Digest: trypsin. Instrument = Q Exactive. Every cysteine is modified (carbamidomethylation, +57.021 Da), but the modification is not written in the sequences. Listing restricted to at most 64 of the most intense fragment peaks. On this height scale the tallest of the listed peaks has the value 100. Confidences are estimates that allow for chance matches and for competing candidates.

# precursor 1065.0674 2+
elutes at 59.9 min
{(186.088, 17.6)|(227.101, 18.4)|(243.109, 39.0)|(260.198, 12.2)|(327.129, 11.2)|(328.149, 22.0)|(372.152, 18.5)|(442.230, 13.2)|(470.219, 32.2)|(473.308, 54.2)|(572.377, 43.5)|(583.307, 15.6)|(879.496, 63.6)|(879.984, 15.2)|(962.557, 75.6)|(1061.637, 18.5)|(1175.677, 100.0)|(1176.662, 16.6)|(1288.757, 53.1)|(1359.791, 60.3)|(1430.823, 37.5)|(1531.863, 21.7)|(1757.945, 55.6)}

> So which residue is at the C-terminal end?
Residue: lysine (K).

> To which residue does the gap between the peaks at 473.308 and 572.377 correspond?
The residue mass of valine (V) is 99.068, which matches the gap of 99.069.

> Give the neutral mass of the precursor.
Taking the proton mass 1.00728 off the m/z and then multiplying by 2 gives 2128.120 Da.

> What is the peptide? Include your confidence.
ANGEPETAAINVYQVVGGVIK, 0.99

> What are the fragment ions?
b2 186.09; int. EP 227.10; b3 243.11; y2 260.20; int. PET 328.15; b4 372.15; y5 473.31; y6 572.38; int. PETAAI 583.31; y17^2 879.50; y9 962.56; y10 1061.64; y11 1175.68; y12 1288.76; y13 1359.79; y14 1430.82; y15 1531.86; y17 1757.95